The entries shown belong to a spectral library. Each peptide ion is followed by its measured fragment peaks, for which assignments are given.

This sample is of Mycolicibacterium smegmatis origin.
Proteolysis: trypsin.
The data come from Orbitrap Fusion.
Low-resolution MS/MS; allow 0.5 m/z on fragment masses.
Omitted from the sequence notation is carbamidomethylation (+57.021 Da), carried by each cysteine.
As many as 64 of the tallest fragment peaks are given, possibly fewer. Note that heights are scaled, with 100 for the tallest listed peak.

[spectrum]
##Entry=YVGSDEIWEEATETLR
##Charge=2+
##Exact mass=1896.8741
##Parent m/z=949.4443
peak_mz | RA (%) | annotation
--- | --- | ---
129.24 | 12 | 
136.10 | 57 | 
147.01 | 13 | 
159.12 | 12 | W immonium
166.04 | 15 | 
173.25 | 10 | 
175.14 | 47 | y(1)
187.20 | 13 | 
220.14 | 13 | 
235.13 | 71 | a(2)
237.08 | 39 | 
239.07 | 14 | 
244.16 | 17 | 
246.04 | 12 | 
251.13 | 19 | 
263.14 | 22 | b(2)
288.01 | 10 | 
296.21 | 12 | 
312.10 | 14 | 
350.23 | 16 | 
358.28 | 13 | 
361.14 | 11 | 
388.14 | 13 | 
389.19 | 30 | b(4)-18 or y(3)
412.39 | 10 | 
429.29 | 15 | 
443.15 | 11 | 
463.18 | 11 | 
470.31 | 10 | 
488.12 | 14 | 
491.13 | 15 | 
504.08 | 10 | 
549.24 | 15 | 
552.19 | 12 | 
556.27 | 10 | 
558.94 | 11 | 
573.19 | 11 | 
587.31 | 18 | 
596.85 | 15 | 
615.32 | 16 | 
619.48 | 18 | y(5)
620.35 | 14 | 
627.40 | 11 | 
634.40 | 12 | 
660.32 | 11 | 
683.52 | 11 | 
690.35 | 34 | y(6)
697.51 | 10 | 
762.65 | 14 | 
787.68 | 13 | 
817.61 | 13 | 
819.49 | 32 | y(7)
820.50 | 23 | 
843.49 | 13 | 
886.31 | 13 | 
970.99 | 11 | 
980.62 | 25 | 
1045.31 | 11 | 
1091.73 | 10 | 
1093.37 | 10 | 
1134.59 | 100 | y(9)
1135.52 | 19 | y(9) 13C
1142.58 | 11 | 
1247.60 | 20 | y(10)
Conf.: 99%

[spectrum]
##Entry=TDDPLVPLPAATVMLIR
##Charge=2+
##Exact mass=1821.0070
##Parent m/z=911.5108
peak_mz | RA (%) | annotation
--- | --- | ---
129.08 | 2 | 
159.11 | 3 | 
171.13 | 2 | 
173.13 | 2 | 
175.17 | 7 | y(1)
183.18 | 18 | 
184.17 | 2 | 
185.14 | 3 | 
199.12 | 2 | b(2)-18
201.15 | 3 | 
211.19 | 30 | 
212.19 | 3 | 
213.15 | 6 | 
217.17 | 2 | b(2)
218.12 | 2 | 
228.20 | 3 | 
240.11 | 2 | 
246.12 | 2 | 
282.18 | 2 | 
298.18 | 2 | 
310.23 | 10 | 
311.26 | 3 | 
314.12 | 2 | b(3)-18
326.23 | 7 | 
328.18 | 3 | 
332.16 | 13 | b(3)
356.12 | 4 | 
400.24 | 5 | 
411.24 | 6 | b(4)-18
412.28 | 3 | 
429.17 | 18 | b(4)
430.18 | 4 | b(4) 13C
431.20 | 4 | 
441.23 | 3 | 
483.13 | 2 | 
486.44 | 5 | y(9)^2
514.30 | 9 | a(5) or y(4)-18
515.25 | 2 | 
524.28 | 5 | b(5)-18
526.28 | 3 | 
542.26 | 20 | b(5)
543.32 | 7 | b(5) 13C
571.28 | 2 | 
613.30 | 2 | a(6)
623.37 | 4 | b(6)-18
631.38 | 2 | y(5)
632.36 | 2 | 
641.35 | 15 | b(6)
642.31 | 6 | b(6) 13C
786.45 | 2 | y(7)-17
787.40 | 2 | 
788.49 | 2 | 
971.58 | 10 | y(9)
972.63 | 8 | y(9) 13C
973.66 | 2 | 
1084.73 | 2 | y(10)
1085.83 | 2 | y(10) 13C
1164.71 | 3 | y(11)-17
1181.78 | 100 | y(11)
1182.74 | 87 | y(11) 13C
1183.73 | 16 | 
1184.66 | 2 | 
1280.80 | 5 | y(12)
1281.83 | 4 | y(12) 13C
Conf.: 99%

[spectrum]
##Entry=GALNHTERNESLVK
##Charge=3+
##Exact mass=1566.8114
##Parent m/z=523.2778
peak_mz | RA (%) | annotation
--- | --- | ---
129.12 | 70 | b(2)
130.14 | 70 | y(1)-17
145.04 | 10 | 
147.09 | 83 | y(1)
148.03 | 6 | 
157.06 | 12 | 
173.15 | 11 | 
175.11 | 9 | 
181.06 | 8 | 
183.08 | 6 | 
185.19 | 20 | 
197.17 | 6 | 
209.14 | 15 | 
217.18 | 9 | 
226.13 | 7 | 
227.25 | 6 | 
228.17 | 15 | y(2)-18
242.18 | 15 | b(3)
244.10 | 6 | 
246.25 | 27 | y(2)
252.00 | 11 | 
262.18 | 26 | 
301.10 | 7 | 
373.32 | 14 | 
401.25 | 19 | 
401.93 | 16 | 
405.08 | 10 | y(10)^3
427.67 | 10 | 
436.81 | 18 | 
475.13 | 31 | 
475.95 | 21 | 
484.89 | 17 | 
501.22 | 35 | 
538.49 | 25 | y(9)^2
541.52 | 39 | 
561.96 | 31 | b(10)^2
589.09 | 23 | 
596.62 | 64 | 
597.55 | 30 | 
598.38 | 15 | 
605.42 | 78 | b(11)^2
606.92 | 37 | y(10)^2
648.02 | 21 | 
652.86 | 16 | b(12)-18^2
655.52 | 16 | 
662.10 | 20 | b(12)^2
664.23 | 100 | y(11)^2
665.42 | 19 | 
711.63 | 12 | b(13)^2 or y(12)-18^2
717.28 | 9 | 
720.59 | 28 | y(12)^2
721.37 | 8 | 
785.46 | 45 | 
801.53 | 13 | 
802.47 | 10 | 
834.46 | 13 | 
872.48 | 6 | 
873.59 | 6 | 
890.48 | 6 | 
900.46 | 19 | 
1081.60 | 12 | 
1082.49 | 7 | 
1180.58 | 8 | 
1294.66 | 6 | 
Conf.: 99%